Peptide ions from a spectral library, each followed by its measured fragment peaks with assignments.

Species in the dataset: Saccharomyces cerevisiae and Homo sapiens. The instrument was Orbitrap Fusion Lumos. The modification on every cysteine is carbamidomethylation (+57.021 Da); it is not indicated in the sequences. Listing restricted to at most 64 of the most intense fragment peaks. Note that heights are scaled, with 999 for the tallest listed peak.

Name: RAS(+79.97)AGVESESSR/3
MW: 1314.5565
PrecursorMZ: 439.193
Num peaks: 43
129.1021 353
130.0498 75
136.0616 232
136.0754 68
141.0649 71
144.7647 75
147.1121 72
152.0566 160
152.3631 74
152.3716 65
173.1281 225
175.1186 194 y1
184.6060 86 b4-H3PO4 2+
189.0876 134 ES-CO internal
199.0706 87 ES-H2O internal
212.9477 113
217.0822 130 ES internal
248.6519 132
349.1830 734 y3
362.8907 117
368.2042 271 b4-H3PO4
377.1943 115
420.8319 131
420.8740 375
421.8351 138
421.8709 99
425.2254 903 b5-H3PO4
460.2145 166 y4-H2O
462.1020 174
478.2253 289 y4
496.2988 364
523.2026 637 b5
524.2941 343 b6-H3PO4
547.2492 126 y5-H2O
565.2587 999 y5
594.2758 127 a6
622.2719 292 b6
653.3344 140 b7-H3PO4
676.2904 469 y6-H2O
694.3005 579 y6
866.3009 102
889.9441 113
1298.5892 97
Match probability: 0.99

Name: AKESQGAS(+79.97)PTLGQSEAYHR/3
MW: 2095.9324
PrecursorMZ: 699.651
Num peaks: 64
166.0723 419
167.0557 117
175.1190 140 y1
178.2702 384
200.1389 142 b2
221.0847 224
222.0849 109
225.0429 222
232.0826 84
239.0951 587
248.0781 106
250.0934 83
288.0385 96
295.1036 408
299.0618 203
300.0614 154
306.0488 291
312.0497 862
312.1769 77 y2
313.1144 84
329.1830 79 b3
330.0598 606
348.0701 124
369.1224 300
370.1236 304
371.1204 120
461.2242 126
474.2215 186 y8 2+
475.2436 130 y3
530.7631 167 y9 2+
546.2799 261 y4
583.0544 78
585.2584 81
601.2929 100 b6
604.2695 184 b12 2+
629.8125 264 y11 2+
639.7859 123
641.3216 91
643.6476 98
650.3247 293
655.3077 275 b7-NH3
660.9886 80
664.3245 173 y12-H3PO4 2+
666.9886 233 prec-H3PO4 3+
675.3217 214 y5
690.3046 76
728.3510 110 y14-H3PO4 2+
741.3513 220 b8-H3PO4
762.3527 813 y6
836.3965 95
837.8034 80
890.4127 223 y7
900.4236 195 y17-H3PO4 2+
921.4451 153
930.4055 204 y8-NH3
939.4512 102 b10-H3PO4
942.4346 84
947.4334 999 y8
1019.4177 309 b10-H2O
1052.5438 80 b11-H3PO4
1060.5164 181 y9
1109.5593 102 b12-H3PO4
1181.1113 103
1682.0908 85
Match probability: 0.99

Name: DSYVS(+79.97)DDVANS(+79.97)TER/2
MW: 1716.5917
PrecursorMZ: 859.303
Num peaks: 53
152.0569 999
153.0410 39
158.0063 19
166.0726 56
171.0456 22
174.0386 29
175.1189 37 y1
178.2707 156
203.0672 25 b2
232.0829 19
248.0780 44
250.0939 56
306.0480 27
307.0919 25
312.0499 157
322.2823 22
330.0608 129
348.0718 26
348.1202 177 b3-H2O
366.1311 96 b3
379.3859 30
399.1522 35
405.2101 35 y3
444.2765 27
562.2166 32
578.7677 40
588.2765 61 y5-H3PO4
628.2586 33
659.3143 138 y6-H3PO4
670.6932 24
706.8447 35
709.2889 33 y12-H3PO4 2+
718.8915 23
757.2913 121 y6
758.3819 39 y7-H3PO4
761.3221 72
764.2725 33 b7-H3PO4
777.9895 26
800.8652 44
863.3406 28 b8-H3PO4
873.4047 33 y8-H3PO4
971.3842 37 y8
988.4391 37 y9-H3PO4
1057.4598 94
1086.4214 34 y9
1106.8925 30
1129.9137 37
1155.4357 154 y10-H3PO4
1156.5264 89
1183.4305 34
1253.4182 49 y10
1254.5006 84 y11-H3PO4
1641.5591 30
Match probability: 0.95